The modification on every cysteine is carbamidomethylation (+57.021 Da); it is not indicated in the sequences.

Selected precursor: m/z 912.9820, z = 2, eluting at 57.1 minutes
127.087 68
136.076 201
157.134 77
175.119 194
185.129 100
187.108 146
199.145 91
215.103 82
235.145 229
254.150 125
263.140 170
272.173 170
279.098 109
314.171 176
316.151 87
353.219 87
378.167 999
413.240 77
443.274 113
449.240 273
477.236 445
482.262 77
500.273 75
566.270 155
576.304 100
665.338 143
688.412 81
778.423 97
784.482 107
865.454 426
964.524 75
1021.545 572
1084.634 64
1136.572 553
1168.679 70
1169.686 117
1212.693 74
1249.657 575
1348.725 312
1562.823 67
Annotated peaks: y1 at 175.119; y4 at 566.270; y5 at 665.338; y6 at 778.423; y7 at 865.454; y8 at 964.524; y9 at 1021.545; y10 at 1136.572; y11 at 1249.657; y12 at 1348.725; y14 at 1562.823; b2 at 263.140; b3 at 378.167; b4 at 477.236; b5 at 576.304; a2 at 235.145; a4 at 449.240; internal-VS at 187.108; internal-VV at 199.145; internal-DV at 215.103; internal-YD at 279.098; internal-DVV at 314.171; immonium Y at 136.076
Sequence: VYDVVIDGVSLVNNYR (0.99)
Modifications: none
Matched intensity: 80%
Backbone bonds with an ion: 12 of 15
Protein match: Putative ABC transporter, auxiliary component, ATP-dependent toluene efflux transporter (NITINOP_1574, A0A0S4KRA5)
Protein positions: 175-190
Order not fixed by the main ion series: V1-Y2, N13-Y15

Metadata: Source organism: Candidatus Nitrospira inopinata. Proteins were digested with trypsin. Mass spectrometer Q Exactive HF, fragmentation HCD.